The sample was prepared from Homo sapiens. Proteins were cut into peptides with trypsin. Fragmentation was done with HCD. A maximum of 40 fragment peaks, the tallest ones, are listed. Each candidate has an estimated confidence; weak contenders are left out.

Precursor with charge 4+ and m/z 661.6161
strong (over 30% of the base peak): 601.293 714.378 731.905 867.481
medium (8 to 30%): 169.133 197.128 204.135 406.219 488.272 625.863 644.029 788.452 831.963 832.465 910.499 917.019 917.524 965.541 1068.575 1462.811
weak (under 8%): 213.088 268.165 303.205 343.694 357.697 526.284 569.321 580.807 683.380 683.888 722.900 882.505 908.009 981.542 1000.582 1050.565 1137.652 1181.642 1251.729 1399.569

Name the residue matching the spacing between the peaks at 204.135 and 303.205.
Measured gap 99.070 versus residue mass 99.068: a match to valine (V).

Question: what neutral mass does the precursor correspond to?
Applying (m/z − 1.00728) × 4 yields 2642.435 Da.

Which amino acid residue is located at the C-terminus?
Lysine, K.

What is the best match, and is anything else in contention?
1) SRLEDIPVASLPDLHDIERALVGK (0.99)

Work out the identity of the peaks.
{"y13++": 731.91, "b6": 714.38, "b5": 601.29, "y16++": 867.48, "y15++ isotope": 832.47, "b7++": 406.22, "y15++": 831.96, "y17++ isotope": 917.52, "y18+++": 644.03, "y13+++": 488.27, "PV-CO internal": 169.13, "b8": 910.50, "y17++": 917.02, "y11++": 625.86, "y18++": 965.54, "y2": 204.14, "PV internal": 197.13, "y13": 1462.81, "y14++": 788.45, "b10": 1068.58, "y9": 1000.58, "y10++": 569.32, "b9": 981.54, "y10": 1137.65, "b10-H2O": 1050.57, "PD internal": 213.09, "y12++ isotope": 683.89, "PVA internal": 268.17, "a8": 882.51, "y17-H2O++": 908.01, "b6++": 357.70, "b11": 1181.64, "y3": 303.21, "y13-H2O++": 722.90, "b10-NH3++": 526.28, "y12++": 683.38}

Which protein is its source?
Thyroglobulin (TG, P01266), residues 1370 to 1393.

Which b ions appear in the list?
b5, b6, b7, b8, b9, b10 and b11.